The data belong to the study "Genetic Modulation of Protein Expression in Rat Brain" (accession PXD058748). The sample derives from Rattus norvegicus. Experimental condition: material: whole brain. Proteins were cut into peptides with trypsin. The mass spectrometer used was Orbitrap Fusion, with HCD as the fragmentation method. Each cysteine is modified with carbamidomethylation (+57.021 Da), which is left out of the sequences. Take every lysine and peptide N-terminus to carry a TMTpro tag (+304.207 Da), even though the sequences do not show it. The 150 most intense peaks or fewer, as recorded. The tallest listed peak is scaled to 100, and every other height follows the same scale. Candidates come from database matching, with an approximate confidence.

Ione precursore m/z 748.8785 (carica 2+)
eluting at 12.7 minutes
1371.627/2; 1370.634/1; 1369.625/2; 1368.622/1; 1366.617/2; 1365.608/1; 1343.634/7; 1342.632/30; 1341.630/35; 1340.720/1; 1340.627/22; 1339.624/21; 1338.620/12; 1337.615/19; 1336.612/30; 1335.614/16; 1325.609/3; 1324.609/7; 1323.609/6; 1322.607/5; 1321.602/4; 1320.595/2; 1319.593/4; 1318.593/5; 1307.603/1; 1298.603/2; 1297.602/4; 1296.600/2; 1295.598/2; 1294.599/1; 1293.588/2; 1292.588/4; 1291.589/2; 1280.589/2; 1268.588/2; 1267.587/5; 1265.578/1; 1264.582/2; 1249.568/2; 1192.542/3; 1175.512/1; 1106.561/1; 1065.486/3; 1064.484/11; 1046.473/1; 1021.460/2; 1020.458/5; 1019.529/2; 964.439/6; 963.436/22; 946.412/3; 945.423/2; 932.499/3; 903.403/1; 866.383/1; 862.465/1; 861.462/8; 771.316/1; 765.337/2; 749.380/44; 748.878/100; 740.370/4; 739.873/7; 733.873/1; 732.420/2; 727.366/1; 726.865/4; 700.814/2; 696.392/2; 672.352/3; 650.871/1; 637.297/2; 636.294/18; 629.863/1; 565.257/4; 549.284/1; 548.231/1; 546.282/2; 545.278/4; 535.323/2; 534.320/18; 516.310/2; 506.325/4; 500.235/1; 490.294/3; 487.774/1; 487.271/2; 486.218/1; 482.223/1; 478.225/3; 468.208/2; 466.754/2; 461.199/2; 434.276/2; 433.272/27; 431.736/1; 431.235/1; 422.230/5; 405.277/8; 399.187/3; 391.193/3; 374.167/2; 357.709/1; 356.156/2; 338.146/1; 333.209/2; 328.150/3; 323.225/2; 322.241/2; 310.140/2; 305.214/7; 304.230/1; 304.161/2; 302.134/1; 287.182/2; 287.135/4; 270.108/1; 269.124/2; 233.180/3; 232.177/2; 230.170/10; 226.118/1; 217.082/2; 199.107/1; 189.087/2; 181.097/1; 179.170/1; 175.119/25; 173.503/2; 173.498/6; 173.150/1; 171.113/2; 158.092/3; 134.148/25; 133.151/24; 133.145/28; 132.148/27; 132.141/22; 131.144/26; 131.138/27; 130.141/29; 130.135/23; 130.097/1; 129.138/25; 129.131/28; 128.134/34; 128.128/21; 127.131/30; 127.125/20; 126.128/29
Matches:
1. QTPTEASSSER, almost certain, 99%
Modifications: only the fixed ones; Calculated monoisotopic mass: 1495.7439 Da; Error: -1.0 ppm; Share of listed intensity explained: 69%; Bond coverage: 10 of 10; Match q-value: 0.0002; Protein match: TSC22 domain family protein 1 (Tsc22d1, P62501); Location: 445-455; Organism: Rattus norvegicus; Neutral mass: 1495.742 Da
Identified fragments:
126.128 tag reporter
127.125 tag reporter
127.131 tag reporter
128.128 tag reporter
128.134 tag reporter
129.131 tag reporter
129.138 tag reporter
130.135 tag reporter
130.141 tag reporter
131.138 tag reporter
131.144 tag reporter
132.141 tag reporter
132.148 tag reporter
133.145 tag reporter
133.151 tag reporter
134.148 tag reporter
158.092 y1-17
171.113 internal-TP-28
175.119 y1
181.097 internal-TP-18
189.087 internal-SE-28
199.107 internal-TP
217.082 internal-SE
287.135 y2-17
302.134 internal-TEA
304.161 y2
305.214 tag ion
310.140 y6-17^2+
328.150 internal-PTE
374.167 y3-17
391.193 y3
399.187 internal-PTEA
405.277 a1
433.272 b1
434.276 b1 iso1
461.199 y4-17
478.225 y4
482.223 y9^2+
486.218 internal-PTEAS
506.325 a2
516.310 b2-18
534.320 b2
535.323 b2 iso1
548.231 y5-17
565.257 y5
636.294 y6
637.297 y6 iso1
732.420 b4
739.873 precursor-18^2+
740.370 precursor-18^2+ iso1
748.878 precursor^2+
749.380 precursor^2+ iso1
765.337 y7
861.462 b5
862.465 b5 iso1
866.383 y8
932.499 b6
945.423 y9-18
946.412 y9-17
963.436 y9
964.439 y9 iso1
1019.529 b7
1046.473 y10-18
1064.484 y10
1065.486 y10 iso1
1106.561 b8